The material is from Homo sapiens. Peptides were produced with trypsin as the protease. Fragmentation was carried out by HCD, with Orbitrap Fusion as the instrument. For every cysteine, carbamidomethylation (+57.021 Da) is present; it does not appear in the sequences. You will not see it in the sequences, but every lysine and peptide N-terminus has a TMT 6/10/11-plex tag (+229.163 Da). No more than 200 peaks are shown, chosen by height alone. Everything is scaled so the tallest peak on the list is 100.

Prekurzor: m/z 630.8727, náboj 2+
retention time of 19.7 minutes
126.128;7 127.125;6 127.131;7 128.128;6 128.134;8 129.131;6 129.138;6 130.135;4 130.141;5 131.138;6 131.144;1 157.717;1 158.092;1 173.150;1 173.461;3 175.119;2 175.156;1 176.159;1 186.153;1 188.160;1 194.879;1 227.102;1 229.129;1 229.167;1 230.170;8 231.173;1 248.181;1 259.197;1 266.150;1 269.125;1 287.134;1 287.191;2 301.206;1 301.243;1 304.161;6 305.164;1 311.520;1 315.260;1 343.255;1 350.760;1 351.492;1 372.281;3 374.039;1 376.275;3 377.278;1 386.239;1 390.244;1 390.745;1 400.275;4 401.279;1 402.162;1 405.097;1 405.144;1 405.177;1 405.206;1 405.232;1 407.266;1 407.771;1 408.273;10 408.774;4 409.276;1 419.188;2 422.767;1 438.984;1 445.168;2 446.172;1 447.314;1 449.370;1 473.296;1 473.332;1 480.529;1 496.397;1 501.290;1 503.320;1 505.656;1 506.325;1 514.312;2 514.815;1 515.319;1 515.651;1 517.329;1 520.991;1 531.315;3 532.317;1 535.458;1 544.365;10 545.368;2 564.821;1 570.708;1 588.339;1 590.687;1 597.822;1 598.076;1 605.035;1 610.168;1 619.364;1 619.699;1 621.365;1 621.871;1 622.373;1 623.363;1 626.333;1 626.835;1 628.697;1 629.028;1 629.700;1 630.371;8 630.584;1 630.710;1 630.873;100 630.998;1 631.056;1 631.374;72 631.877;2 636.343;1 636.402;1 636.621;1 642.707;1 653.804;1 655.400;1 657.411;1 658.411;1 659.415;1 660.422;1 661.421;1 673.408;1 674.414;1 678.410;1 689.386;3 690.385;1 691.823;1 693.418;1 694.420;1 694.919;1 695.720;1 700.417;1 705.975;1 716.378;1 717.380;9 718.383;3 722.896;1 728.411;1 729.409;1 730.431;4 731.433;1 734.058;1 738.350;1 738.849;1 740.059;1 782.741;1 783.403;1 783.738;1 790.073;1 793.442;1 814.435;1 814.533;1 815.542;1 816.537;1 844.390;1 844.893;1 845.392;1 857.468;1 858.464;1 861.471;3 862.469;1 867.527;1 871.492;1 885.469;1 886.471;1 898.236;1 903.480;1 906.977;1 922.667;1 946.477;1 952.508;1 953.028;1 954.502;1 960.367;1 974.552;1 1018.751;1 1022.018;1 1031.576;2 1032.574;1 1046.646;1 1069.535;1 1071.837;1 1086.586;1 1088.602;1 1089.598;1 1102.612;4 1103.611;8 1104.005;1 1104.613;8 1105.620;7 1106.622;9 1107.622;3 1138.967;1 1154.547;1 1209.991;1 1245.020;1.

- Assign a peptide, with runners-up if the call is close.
  GLMGEPAK
Reliability: almost certain

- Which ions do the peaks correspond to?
  630.873 [prec²⁺]; 631.374 [prec²⁺ 13C]; 544.365 [y3]; 717.380 [b5]; 128.134 [reporter]; 230.170 [whole tag]; 126.128 [reporter]; 127.131 [reporter]; 127.125 [reporter]; 129.131 [reporter]; 128.128 [reporter]; 129.138 [reporter]; 131.138 [reporter]; 130.141 [reporter]; 730.431 [y5]; 400.275 [b2]; 130.135 [reporter]; 861.471 [y6]; 376.275 [y1]; 372.281 [a2]; 718.383 [b5 13C]; 689.386 [a5]; 531.315 [b3]; 631.877 [prec²⁺ 13C2]; 545.368 [y3 13C]; 287.191 [b1]; 588.339 [b4]; 862.469 [y6 13C]; 731.433 [y5 13C]; 621.871 [prec-H2O²⁺]; 885.469 [b7]; 690.385 [a5 13C]; 814.435 [b6]; 503.320 [a3]; 673.408 [y4]; 974.552 [y7]; 886.471 [b7 13C]; 401.279 [b2 13C]; 674.414 [y4 13C]; 532.317 [b3 13C]; 447.314 [y2]; 655.400 [y4-H2O]; 131.144 [reporter]; 622.373 [prec-H2O²⁺ 13C]; 231.173 [whole tag 13C]; 259.197 [a1]; 377.278 [y1 13C]

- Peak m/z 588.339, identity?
  m/z 588.339 is identified as b4, representing the first 4 residues (GLMG), charge 1+.

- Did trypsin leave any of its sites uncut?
  Count: 0.